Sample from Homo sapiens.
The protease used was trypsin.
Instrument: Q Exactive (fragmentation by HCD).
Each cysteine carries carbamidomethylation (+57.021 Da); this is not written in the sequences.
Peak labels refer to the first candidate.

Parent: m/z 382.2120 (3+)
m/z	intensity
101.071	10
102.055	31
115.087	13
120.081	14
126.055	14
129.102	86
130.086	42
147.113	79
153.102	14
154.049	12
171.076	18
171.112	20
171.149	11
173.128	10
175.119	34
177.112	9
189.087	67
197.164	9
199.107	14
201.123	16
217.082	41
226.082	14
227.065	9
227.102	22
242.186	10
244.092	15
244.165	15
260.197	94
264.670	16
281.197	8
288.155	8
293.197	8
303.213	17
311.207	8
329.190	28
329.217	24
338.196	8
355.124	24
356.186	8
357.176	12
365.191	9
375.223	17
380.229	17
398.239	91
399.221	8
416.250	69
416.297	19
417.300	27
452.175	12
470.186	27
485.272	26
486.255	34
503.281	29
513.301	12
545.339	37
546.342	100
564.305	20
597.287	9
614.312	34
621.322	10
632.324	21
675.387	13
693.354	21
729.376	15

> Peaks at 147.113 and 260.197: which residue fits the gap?
Difference 113.084, in line with leucine or isoleucine (L/I) (residue mass 113.084).

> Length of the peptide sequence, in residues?
10 amino acid residues.

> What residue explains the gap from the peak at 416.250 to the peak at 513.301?
gap=97.051; residue=proline (P); residue mass=97.053

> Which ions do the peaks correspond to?
y(2): 260.20
b(4)-H2O: 398.24
y(1)-H2O: 129.10
y(1): 147.11
b(4): 416.25
y(1)-NH3: 130.09
y(4)-NH3: 486.26
y(5)-H2O: 614.31
imm. E: 102.06
y(4): 503.28
internal PEQD: 470.19
y(4)-H2O: 485.27
b(3): 329.22
y(5): 632.32
y(3): 375.22
y(6): 729.38
b(2)-NH3: 199.11
b(5): 513.30
internal QDI: 357.18
y(2)-H2O: 242.19
imm. Q: 101.07
y(6)(2+): 365.19
b(3)-H2O: 311.21
y(6)-H2O(2+): 356.19
b(4)-NH3: 399.22
internal SLS: 288.16

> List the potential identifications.
#1 KSLSPEQDIK, 0.99

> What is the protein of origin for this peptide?
Acyl-coenzyme A thioesterase 9, mitochondrial (ACOT9, Q9Y305), residues 157 to 166.

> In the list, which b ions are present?
b3, b4 and b5.